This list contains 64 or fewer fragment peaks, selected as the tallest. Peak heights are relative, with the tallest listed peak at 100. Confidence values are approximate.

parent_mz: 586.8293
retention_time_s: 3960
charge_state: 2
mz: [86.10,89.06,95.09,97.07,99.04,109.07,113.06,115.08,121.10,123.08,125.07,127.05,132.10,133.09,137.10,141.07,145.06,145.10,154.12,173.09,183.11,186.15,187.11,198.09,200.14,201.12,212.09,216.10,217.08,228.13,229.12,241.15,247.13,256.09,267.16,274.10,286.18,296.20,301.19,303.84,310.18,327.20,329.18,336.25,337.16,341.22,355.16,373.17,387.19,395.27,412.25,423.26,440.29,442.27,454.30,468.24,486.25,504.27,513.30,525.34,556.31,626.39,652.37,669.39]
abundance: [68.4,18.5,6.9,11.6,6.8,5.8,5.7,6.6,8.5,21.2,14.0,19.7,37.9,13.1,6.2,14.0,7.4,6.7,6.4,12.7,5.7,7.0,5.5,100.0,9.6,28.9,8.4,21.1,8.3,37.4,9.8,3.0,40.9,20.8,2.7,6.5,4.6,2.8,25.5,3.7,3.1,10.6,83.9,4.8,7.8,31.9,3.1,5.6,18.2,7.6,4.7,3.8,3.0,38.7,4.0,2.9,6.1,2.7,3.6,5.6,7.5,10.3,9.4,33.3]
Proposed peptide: [Carbamyl]-TALLNLVGTDL (prob. 0.90)
Molecular formula: C51H89N13O18
Precursor mass error: -0.7 ppm
Explained intensity: 67%
Bonds covered: 8 of 10
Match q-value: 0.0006
Observed mass: 1171.644 Da
Fragment annotation: 86.10 is immonium L/I | 132.10 is y1 | 145.06 is b1 | 198.09 is b2-H2O | 200.14 is internal LN-CO | 216.10 is b2 | 217.08 is internal TD | 228.13 is internal LN | 229.12 is y2-H2O | 247.13 is y2 | 256.09 is internal GTD-H2O | 274.10 is internal GTD | 301.19 is a3 | 327.20 is internal NLV | 329.18 is b3 | 341.22 is internal LLN | 373.17 is internal VGTD | 387.19 is y4-H2O | 440.29 is internal LNLV | 442.27 is b4 | 454.30 is internal LLNL | 486.25 is y5-H2O | 504.27 is y5 | 556.31 is b5 | 652.37 is b6-NH3 | 669.39 is b6

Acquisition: Organism(s): Mus musculus. The sample: strain: C57BL/6; material: knee joint cartilage; health: osteoarthritis (anterior cruciate ligament transection). enzyme=trypsin. Data acquired on Q Exactive HF.